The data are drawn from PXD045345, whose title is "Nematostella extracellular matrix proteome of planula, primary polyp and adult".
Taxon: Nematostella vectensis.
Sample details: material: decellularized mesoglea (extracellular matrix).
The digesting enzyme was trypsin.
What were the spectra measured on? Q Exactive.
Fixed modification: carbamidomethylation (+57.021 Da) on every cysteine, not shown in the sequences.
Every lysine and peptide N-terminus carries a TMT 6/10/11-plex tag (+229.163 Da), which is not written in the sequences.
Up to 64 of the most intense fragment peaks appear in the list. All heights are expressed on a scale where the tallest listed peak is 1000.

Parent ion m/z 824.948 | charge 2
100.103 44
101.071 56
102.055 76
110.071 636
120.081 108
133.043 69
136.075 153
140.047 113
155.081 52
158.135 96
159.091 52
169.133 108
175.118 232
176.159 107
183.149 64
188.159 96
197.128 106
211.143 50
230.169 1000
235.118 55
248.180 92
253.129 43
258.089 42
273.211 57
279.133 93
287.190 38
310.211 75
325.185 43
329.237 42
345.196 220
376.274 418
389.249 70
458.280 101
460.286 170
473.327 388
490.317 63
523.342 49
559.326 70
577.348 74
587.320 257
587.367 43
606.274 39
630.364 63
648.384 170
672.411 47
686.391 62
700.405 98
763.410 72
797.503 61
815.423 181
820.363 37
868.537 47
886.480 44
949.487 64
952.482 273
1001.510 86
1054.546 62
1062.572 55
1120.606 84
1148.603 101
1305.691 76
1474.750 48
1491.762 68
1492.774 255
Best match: DLELWDASNK - confident
Chemical formula: C68[13C]8H119N15[15N]2O23; Share of listed intensity explained: 38%; Neutral mass: 1647.881 Da
Annotation:
100.103 44 <n/a>
101.071 56 <n/a>
102.055 76 <immonium E>
110.071 636 <n/a>
120.081 108 <n/a>
133.043 69 <n/a>
136.075 153 <n/a>
140.047 113 <n/a>
155.081 52 <n/a>
158.135 96 <n/a>
159.091 52 <immonium W>
169.133 108 <n/a>
175.118 232 <n/a>
176.159 107 <n/a>
183.149 64 <n/a>
188.159 96 <n/a>
197.128 106 <n/a>
211.143 50 <n/a>
230.169 1000 <intact tag>
235.118 55 <n/a>
248.180 92 <n/a>
253.129 43 <n/a>
258.089 42 <n/a>
273.211 57 <n/a>
279.133 93 <n/a>
287.190 38 <n/a>
310.211 75 <n/a>
325.185 43 <n/a>
329.237 42 <n/a>
345.196 220 <b1>
376.274 418 <y1>
389.249 70 <n/a>
458.280 101 <b2>
460.286 170 <n/a>
473.327 388 <n/a>
490.317 63 <y2>
523.342 49 <n/a>
559.326 70 <a3>
577.348 74 <y3>
587.320 257 <b3>
587.367 43 <n/a>
606.274 39 <n/a>
630.364 63 <n/a>
648.384 170 <y4>
672.411 47 <a4>
686.391 62 <n/a>
700.405 98 <b4>
763.410 72 <y5>
797.503 61 <n/a>
815.423 181 <n/a>
820.363 37 <n/a>
868.537 47 <n/a>
886.480 44 <b5>
949.487 64 <y6>
952.482 273 <n/a>
1001.510 86 <b6>
1054.546 62 <n/a>
1062.572 55 <y7>
1120.606 84 <n/a>
1148.603 101 <n/a>
1305.691 76 <n/a>
1474.750 48 <n/a>
1491.762 68 <n/a>
1492.774 255 <n/a>